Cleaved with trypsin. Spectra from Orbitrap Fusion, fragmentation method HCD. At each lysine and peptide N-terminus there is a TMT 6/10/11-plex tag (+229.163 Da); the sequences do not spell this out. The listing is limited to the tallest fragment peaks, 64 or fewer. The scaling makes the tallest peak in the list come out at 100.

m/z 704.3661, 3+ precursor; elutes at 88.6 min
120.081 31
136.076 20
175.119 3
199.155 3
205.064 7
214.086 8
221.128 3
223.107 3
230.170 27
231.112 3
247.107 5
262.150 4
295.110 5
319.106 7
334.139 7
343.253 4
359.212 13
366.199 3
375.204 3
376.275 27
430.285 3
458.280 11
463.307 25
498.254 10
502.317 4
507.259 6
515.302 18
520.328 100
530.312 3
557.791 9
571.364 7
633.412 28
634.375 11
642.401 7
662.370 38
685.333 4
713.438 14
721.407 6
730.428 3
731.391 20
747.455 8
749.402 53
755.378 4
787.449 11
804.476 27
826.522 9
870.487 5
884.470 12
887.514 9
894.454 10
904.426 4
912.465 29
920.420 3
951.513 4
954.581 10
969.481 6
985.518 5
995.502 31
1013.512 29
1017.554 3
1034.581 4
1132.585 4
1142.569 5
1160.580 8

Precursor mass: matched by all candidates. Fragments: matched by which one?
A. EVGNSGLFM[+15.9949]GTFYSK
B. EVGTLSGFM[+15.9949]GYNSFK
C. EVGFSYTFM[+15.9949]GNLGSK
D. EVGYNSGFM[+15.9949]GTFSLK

Option C.

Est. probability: 99%
Matched peaks:
- imm(F), 120.081
- imm(Y), 136.076
- int(M[+15.9949]G), 205.064
- intact tag, 230.170
- int(FM[+15.9949]), 295.110
- int(M[+15.9949]GN), 319.106
- b1, 359.212
- y1, 376.275
- a2, 430.285
- b2, 458.280
- y2, 463.307
- y3-H2O, 502.317
- b3, 515.302
- y3, 520.328
- y4, 633.412
- a4, 634.375
- b4, 662.370
- a5, 721.407
- y5-NH3, 730.428
- b5-H2O, 731.391
- y5, 747.455
- b5, 749.402
- y6-NH3, 787.449
- y6, 804.476
- a6, 884.470
- y7-CH4SO, 887.514
- b6-H2O, 894.454
- b6, 912.465
- y7, 951.513
- a7, 985.518
- b7-H2O, 995.502
- b7, 1013.512
- y8-CH4SO, 1034.581
- a8, 1132.585
- b8-H2O, 1142.569
- b8, 1160.580